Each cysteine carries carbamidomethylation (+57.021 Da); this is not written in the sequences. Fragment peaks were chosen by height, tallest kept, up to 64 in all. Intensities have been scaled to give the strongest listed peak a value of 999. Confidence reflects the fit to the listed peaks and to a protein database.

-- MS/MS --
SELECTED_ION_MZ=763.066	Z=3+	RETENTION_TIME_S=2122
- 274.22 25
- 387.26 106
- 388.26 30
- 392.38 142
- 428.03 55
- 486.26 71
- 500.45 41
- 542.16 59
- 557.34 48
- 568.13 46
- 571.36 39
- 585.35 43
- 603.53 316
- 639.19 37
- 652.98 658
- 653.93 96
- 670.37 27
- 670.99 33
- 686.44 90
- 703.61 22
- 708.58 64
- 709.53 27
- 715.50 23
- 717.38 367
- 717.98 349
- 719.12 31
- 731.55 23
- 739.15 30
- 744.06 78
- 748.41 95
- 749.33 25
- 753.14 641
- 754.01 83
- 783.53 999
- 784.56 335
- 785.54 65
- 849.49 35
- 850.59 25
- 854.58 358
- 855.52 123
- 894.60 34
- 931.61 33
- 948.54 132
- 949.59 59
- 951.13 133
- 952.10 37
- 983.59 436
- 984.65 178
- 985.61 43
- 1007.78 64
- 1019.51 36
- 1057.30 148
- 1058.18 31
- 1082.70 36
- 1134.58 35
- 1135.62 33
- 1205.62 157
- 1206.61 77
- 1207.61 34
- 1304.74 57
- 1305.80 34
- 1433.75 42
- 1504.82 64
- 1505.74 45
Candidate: LLDENYTVADAVEAPDAILVR [0.99]
Theoretical neutral mass: 2286.1743 Da
Observed mass: 2286.176 Da
Stretches of unproven order: L1-N5
Labelled peaks:
ion	m/z
y2	274.22
y3	387.26
y4	500.45
y5	571.36
y6	686.44
y7	783.53
y7++	392.38
y8	854.58
y9	983.59
y10	1082.70
y13++	670.37
b5	585.35
b6	748.41
b7	849.49
b8	948.54
b9	1019.51
b10	1134.58
b11	1205.62
b11++	603.53
b12	1304.74
b12++	652.98
b13	1433.75
b13++	717.38
b14	1504.82
b14++	753.14
b17++	894.60
b18++	951.13
b19++	1007.78
b20++	1057.30
b13-H2O++	708.58
b14-H2O++	744.06
a5	557.34
y3 13C	388.26
b6 13C	749.33
y7 13C	784.56
y8 13C	855.52
b8 13C	949.59
y9 13C	984.65
b11 13C	1206.61
b12 13C	1305.80
b14 13C	1505.74

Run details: Sample species: Eubacterium limosum. The sample: strain: ATCC 8486; genome: CP019962.1; material: cells; treatment: gamma-butyrobetaine as growth substrate; dose: 50 mM; medium: defined anaerobic low salt medium. The proteins had been digested by trypsin. The spectra were recorded on Orbitrap Fusion. Fragments were measured at unit resolution, so match them within 0.5 m/z.